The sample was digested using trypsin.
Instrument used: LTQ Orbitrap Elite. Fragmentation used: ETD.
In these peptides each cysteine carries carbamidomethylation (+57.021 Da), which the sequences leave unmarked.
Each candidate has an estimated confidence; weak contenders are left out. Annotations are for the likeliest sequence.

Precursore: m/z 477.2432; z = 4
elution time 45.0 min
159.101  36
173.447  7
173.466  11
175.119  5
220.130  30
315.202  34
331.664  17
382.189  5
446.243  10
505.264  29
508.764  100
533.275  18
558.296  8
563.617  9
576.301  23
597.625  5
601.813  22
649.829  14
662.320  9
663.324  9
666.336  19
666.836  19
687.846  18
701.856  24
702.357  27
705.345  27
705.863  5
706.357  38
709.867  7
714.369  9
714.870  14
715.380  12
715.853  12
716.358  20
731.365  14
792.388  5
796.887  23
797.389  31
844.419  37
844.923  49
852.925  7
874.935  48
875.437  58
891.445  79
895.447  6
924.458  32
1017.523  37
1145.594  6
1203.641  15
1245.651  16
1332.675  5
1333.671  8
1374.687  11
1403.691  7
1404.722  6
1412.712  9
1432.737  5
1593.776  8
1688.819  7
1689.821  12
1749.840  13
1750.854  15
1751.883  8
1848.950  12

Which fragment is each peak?
175.119 y1 +R, 159.101 z1 +R, 315.202 z2 +R, 446.243 z3 +M, 533.275 z4 +S, 662.320 z5 +E, 331.664 z5^2, 382.189 z6^2 +T, 508.764 z8^2 +RP, 558.296 z9^2 +V, 601.813 z10^2 +S, 666.336 z11^2 +E, 701.856 z12^2 +A, 844.419 z15^2 +SPT, 220.130 c2 +TT, 505.264 c5 +SPT, 576.301 c6 +A, 705.345 c7 +E, 891.445 c9 +SV, 1245.651 c12 +RPT, 1374.687 c13 +E, 687.846 c13^2, 731.365 c14^2 +S, 796.887 c15^2 +M, 874.935 c16^2 +R, 663.324 z5+H, 1017.523 z8+H, 1332.675 z11+H, 666.836 z11^2 13C, 702.357 z12^2 13C, 797.389 c15^2 13C, 844.923 z15^2 13C, 875.437 c16^2 13C, 1333.671 z11+H 13C

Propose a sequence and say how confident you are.
TTSPTAESVRPTESMRR - very strong